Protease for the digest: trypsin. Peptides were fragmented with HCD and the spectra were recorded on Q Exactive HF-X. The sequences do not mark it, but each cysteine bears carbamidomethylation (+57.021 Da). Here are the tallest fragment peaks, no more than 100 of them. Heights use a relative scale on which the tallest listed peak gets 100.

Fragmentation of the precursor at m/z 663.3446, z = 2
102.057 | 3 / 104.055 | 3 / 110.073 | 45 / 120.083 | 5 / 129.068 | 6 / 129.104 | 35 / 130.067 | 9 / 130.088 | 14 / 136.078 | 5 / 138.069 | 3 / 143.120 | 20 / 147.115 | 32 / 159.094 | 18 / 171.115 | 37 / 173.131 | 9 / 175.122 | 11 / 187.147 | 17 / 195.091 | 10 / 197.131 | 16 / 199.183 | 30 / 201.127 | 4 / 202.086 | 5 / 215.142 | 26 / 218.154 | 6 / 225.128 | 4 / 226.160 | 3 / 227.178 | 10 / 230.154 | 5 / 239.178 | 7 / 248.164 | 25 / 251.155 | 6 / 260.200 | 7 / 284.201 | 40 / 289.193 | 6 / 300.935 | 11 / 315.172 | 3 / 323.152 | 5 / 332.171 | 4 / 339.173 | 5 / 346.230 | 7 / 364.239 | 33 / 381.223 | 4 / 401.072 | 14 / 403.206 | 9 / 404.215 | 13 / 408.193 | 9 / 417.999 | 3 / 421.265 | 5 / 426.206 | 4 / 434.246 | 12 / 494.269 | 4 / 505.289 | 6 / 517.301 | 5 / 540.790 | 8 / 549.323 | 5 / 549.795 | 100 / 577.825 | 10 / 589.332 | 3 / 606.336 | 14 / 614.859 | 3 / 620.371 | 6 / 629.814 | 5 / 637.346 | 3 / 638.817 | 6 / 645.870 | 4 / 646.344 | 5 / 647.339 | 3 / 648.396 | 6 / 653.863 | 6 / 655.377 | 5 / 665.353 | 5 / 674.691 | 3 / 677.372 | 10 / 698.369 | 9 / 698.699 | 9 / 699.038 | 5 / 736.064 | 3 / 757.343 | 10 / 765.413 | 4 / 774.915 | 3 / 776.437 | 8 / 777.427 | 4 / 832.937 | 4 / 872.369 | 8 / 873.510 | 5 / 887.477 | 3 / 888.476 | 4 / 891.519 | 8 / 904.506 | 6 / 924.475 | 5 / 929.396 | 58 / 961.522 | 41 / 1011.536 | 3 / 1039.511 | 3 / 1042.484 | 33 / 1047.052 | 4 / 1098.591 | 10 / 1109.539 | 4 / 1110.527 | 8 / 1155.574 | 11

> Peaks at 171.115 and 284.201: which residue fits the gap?
They sit 113.086 apart, and that matches leucine or isoleucine (L/I) (residue mass 113.084).

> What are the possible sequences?
1) AVIIGDSSSDYAK | 99%

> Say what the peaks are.
129.104 = y1-18, 130.088 = y1-17, 136.078 = Y immonium, 143.120 = a2, 147.115 = y1, 171.115 = b2, 201.127 = y2-17, 218.154 = y2, 284.201 = b3, 381.223 = y3, 757.343 = y7, 872.369 = y8, 929.396 = y9, 1042.484 = y10, 1155.574 = y11
Likely also present: LLHGQVATAWTK [z=2] - 227.178 = b2, 248.164 = y2, 364.239 = b3, 434.246 = y3, 549.323 = b5, 606.336 = y5, 648.396 = b6, 677.372 = y6, 776.437 = y7, 891.519 = b9, 904.506 = y8, 961.522 = y9, 1098.591 = y10